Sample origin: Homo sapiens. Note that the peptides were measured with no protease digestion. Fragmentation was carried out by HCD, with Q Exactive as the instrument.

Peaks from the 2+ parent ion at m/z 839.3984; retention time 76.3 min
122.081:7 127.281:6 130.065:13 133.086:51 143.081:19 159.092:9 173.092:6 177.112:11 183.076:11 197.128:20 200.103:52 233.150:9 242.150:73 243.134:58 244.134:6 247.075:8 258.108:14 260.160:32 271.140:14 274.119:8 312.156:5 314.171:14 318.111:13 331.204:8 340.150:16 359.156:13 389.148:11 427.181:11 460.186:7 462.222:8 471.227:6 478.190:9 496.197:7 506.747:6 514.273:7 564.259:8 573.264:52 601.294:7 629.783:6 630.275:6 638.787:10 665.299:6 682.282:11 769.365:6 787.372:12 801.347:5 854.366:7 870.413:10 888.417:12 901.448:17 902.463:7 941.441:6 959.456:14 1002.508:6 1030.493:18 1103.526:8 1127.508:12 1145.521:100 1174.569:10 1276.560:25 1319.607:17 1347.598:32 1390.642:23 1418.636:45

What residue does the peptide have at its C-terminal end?
Leucine or isoleucine (L/I)

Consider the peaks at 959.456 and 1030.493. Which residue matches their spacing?
A difference of 71.037 is observed; it matches alanine (A), residue mass 71.037.

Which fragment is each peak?
143.081: int. AA, 159.092: imm(W), 173.092: int. TA, 200.103: int. AQ, 242.150: y2-H2O, 243.134: y2-NH3, 247.075: int. DM, 258.108: int. AAD, 260.160: y2, 271.140: int. AAQ, 274.119: int. SW, 314.171: y3-NH3, 318.111: int. ADM, 340.150: b3-H2O, 359.156: int. TAAD, 389.148: int. AADM, 471.227: b8-H2O++, 506.747: b9-H2O++, 564.259: b10-H2O++, 573.264: b10++, 601.294: b5, 629.783: b11-H2O++, 630.275: b11-NH3++, 638.787: b11++, 665.299: b12-H2O++, 769.365: b6-H2O, 787.372: b6, 870.413: b7-H2O, 888.417: b7, 941.441: b8-H2O, 959.456: b8, 1030.493: b9, 1127.508: b10-H2O, 1145.521: b10, 1276.560: b11, 1319.607: a12, 1347.598: b12, 1390.642: a13, 1418.636: b13

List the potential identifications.
EDLRSWTAADMAAQI (99%)

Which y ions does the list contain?
y2.